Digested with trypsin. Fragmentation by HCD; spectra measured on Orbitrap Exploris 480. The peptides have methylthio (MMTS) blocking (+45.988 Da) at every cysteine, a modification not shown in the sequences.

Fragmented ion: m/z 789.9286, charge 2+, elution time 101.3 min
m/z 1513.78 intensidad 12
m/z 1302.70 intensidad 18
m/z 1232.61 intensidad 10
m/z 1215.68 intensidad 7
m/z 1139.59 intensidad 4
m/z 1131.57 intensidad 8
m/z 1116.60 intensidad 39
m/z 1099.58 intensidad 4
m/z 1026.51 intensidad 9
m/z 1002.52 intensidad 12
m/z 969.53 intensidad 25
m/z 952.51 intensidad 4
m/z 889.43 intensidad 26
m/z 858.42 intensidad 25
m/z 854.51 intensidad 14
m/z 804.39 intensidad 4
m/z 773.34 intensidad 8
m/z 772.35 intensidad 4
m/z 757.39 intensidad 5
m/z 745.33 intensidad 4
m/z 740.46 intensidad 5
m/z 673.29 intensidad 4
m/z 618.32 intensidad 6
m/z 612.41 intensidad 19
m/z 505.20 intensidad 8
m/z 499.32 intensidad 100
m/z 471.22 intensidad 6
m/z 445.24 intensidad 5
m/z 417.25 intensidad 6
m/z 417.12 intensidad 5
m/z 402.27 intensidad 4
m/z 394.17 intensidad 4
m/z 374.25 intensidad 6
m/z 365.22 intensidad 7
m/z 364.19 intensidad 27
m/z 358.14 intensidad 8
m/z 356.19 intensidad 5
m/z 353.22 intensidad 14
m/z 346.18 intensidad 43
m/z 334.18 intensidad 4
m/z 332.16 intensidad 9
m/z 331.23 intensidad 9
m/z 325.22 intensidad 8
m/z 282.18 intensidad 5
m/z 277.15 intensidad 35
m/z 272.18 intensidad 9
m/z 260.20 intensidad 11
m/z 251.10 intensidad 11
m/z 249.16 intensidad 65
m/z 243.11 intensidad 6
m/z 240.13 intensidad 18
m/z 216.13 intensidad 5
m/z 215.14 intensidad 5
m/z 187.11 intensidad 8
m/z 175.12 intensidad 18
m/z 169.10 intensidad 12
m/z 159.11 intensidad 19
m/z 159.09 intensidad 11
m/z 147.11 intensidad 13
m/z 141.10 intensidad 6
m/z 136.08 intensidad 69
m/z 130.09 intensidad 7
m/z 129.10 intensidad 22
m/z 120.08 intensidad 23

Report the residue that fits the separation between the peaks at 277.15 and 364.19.
Between the peaks lies a gap of 87.04, matching serine (S), for which the residue mass is 87.03.

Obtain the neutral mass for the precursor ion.
In daltons, 1577.843, from (m/z − 1.00728) × 2.

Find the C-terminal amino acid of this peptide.
Lysine, i.e. K.

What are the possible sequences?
{"IYSVFDNQLPAALK": "almost certain"}

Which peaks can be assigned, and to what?
120.08 immonium F
129.10 y1-18
130.09 y1-17
136.08 immonium Y
141.10 int PA-28
147.11 y1
159.11 int SV-28
169.10 int PA
187.11 int SV
240.13 int PAA
243.11 int NQ
249.16 a2
251.10 int YS
260.20 y2
277.15 b2
282.18 int LPA
331.23 y3
334.18 int SVF
346.18 b3-18
353.22 int LPAA
356.19 int NQL
358.14 int DNQ
364.19 b3
402.27 y4
445.24 b4-18
471.22 int DNQL
499.32 y5
505.20 int FDNQ
612.41 y6
740.46 y7
854.51 y8
952.51 y9-17
969.53 y9
1099.58 y10-17
1116.60 y10
1215.68 y11
1302.70 y12

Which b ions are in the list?
b2 and b3.

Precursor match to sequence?
Theoretical m/z = 789.9299, thus error = -1.7 ppm.

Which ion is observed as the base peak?
m/z 499.32 represents y5, namely the last 5 residues (PAALK), charge 1+.

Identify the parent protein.
Dynamin-related protein 1E (Mp_4g10080, A0AAF6B8B5), residues 359 to 372; number of other genes with the same peptide: 1.